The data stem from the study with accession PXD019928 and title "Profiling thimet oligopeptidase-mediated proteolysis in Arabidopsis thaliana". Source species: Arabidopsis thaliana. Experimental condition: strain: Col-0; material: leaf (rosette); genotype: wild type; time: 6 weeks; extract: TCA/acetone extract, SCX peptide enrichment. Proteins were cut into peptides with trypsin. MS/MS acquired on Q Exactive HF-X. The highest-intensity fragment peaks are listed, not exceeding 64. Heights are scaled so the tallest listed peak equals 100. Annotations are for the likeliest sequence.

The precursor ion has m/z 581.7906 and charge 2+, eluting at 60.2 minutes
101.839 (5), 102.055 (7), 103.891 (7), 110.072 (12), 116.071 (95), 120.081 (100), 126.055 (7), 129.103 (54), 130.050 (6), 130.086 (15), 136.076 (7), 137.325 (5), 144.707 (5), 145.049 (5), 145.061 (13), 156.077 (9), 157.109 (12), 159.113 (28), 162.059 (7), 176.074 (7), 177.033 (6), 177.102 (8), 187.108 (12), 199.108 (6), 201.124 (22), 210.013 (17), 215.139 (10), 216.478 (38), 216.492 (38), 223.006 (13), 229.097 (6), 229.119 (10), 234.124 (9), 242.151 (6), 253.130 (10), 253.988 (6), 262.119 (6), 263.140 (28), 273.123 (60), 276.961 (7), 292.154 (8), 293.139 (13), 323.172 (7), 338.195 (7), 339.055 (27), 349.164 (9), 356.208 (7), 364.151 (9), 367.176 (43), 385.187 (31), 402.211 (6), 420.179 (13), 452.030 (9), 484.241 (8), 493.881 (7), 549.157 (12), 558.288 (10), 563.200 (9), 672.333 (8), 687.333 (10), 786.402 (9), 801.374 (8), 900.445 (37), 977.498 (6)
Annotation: y1 at 116.07, y2 at 263.14, b2 at 229.12, b6 at 558.29, b7 at 687.33, b8 at 786.40, b9 at 900.45, b5-NH3 at 484.24, b8-NH3++ at 385.19, a2 at 201.12, imm E at 102.06, imm F at 120.08
Possible peptides:
- VEKSGGEVNFP [0.99]
Modified residues: none | Precursor mass error: +0.0 ppm | Bond coverage: 6 of 10 | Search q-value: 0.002 | From protein: At3g63160 (OEP6, Q9M1X3) | Peptide ends: one end was not made by the enzyme